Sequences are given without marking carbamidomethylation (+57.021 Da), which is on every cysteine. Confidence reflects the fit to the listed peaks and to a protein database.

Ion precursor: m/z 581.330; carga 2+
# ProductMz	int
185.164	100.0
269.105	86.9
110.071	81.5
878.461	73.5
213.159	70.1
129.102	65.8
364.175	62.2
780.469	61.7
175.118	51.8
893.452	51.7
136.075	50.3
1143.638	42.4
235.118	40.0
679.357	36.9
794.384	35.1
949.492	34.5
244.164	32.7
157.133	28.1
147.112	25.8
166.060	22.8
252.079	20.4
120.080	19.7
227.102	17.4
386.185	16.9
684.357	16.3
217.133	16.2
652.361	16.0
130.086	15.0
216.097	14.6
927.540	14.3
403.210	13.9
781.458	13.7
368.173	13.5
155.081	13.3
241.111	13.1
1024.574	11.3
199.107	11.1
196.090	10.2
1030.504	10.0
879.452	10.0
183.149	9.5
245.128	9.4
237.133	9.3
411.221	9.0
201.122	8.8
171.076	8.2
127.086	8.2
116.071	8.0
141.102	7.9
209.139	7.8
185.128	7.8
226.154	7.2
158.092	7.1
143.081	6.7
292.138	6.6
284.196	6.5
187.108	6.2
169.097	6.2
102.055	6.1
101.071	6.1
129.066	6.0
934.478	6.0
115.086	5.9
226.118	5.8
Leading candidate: VIAPELQTYK, 95%
Modifications: none; Matched intensity: 32%; Precursor neutral mass: 1160.645 Da
Annotated peaks: 147.11 y1, 411.22 y3, 652.36 y5, 878.46 y7, 949.49 y8, 213.16 b2, 284.20 b3, 129.10 y1-H2O, 130.09 y1-NH3, 185.16 a2, 101.07 imm(Q), 102.06 imm(E), 136.08 imm(Y)

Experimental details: Proteolysis: trypsin. MS/MS acquired on Q Exactive. Fragment m/z values are singly charged equivalents where a charge could be assigned, and as recorded otherwise.